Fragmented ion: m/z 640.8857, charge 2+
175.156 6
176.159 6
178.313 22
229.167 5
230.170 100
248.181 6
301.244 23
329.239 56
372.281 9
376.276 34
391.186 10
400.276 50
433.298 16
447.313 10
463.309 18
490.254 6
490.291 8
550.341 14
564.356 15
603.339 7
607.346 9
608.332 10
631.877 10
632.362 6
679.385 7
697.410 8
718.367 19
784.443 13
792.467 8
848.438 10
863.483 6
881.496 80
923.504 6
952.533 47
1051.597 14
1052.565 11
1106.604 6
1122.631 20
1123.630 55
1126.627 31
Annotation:
- whole tag, 230.17
- a1, 301.24
- b1, 329.24
- a2, 372.28
- y1, 376.28
- b2, 400.28
- y2, 463.31
- y3, 550.34
- p-H2O^2, 631.88
- y4, 697.41
- y5, 784.44
- y6-H2O, 863.48
- y6, 881.50
- y7, 952.53
Shortlist:
1) (tmt)-VAPSFSSK(tmt) (99%)
Molecular formula: C53[13C]8H99N11[15N]2O16 | Calculated mass: 1279.7542 Da | Mass error: +2.1 ppm | Bond coverage: 7 of 7 | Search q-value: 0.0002

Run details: Species of origin: Arabidopsis thaliana. Seedlings lysed in urea/SDS buffer, FASP digestion, TMT6 labelling, offline pre-fractionation on Ultimate 3000, nano-LC-MS/MS on Orbitrap Fusion Lumos with EASY-nLC; Proteome Discoverer 2.1 and Scaffold Q+. Experimental condition: strain: Col-4; material: seedlings; genotype: wild type; medium: half-strength Murashige and Skoog, 1% sucrose, agar; fraction: 5. Digestion of the proteins employed trypsin. Run on Orbitrap Fusion Lumos, fragmented with HCD.